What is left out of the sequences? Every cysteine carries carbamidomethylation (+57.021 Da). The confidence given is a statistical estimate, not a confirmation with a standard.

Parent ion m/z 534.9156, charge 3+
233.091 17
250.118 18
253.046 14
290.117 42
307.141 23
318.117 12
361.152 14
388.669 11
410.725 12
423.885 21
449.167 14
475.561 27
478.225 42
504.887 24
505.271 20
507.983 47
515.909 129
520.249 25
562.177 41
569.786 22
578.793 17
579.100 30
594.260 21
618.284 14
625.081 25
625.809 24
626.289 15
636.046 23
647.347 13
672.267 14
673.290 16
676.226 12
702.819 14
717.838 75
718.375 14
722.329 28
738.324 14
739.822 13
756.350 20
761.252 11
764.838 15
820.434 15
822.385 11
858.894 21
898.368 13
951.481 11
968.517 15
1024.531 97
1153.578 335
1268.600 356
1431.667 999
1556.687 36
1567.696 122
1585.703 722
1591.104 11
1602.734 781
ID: GNYDEGFGHK[hydroxyisobutyryl]QHK
How sure: less likely, 35%
Runners-up: GNYDEGFGHKQHK[hydroxyisobutyryl] (less likely, 5%); none of these (about even, 60%)
The peaks do not settle the modification site.
Neutral mass: 1601.725 Da
Interpreted peaks for the first candidate:
m/z 1431.667: y11
m/z 1602.734: precursor
m/z 1268.600: y10
m/z 1153.578: y9
m/z 515.909: y12(3+)
m/z 1024.531: y8
m/z 562.177: b5-NH3
m/z 307.141: a3
m/z 626.289: y10-NH3(2+)
m/z 764.838: y12-NH3(2+)
m/z 820.434: y6
m/z 449.167: internal DEGF
m/z 410.725: y6(2+)

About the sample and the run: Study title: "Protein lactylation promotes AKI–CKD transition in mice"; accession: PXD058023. Source organism: Mus musculus. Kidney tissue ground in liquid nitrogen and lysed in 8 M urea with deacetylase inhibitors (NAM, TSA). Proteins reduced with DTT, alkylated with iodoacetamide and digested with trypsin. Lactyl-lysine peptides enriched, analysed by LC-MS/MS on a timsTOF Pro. The protein sample was treated with trypsin for digestion. The mass spectrometer was timsTOF Pro. The peak lists were processed by MaxQuant, which moves fragments of known charge to their 1+ m/z.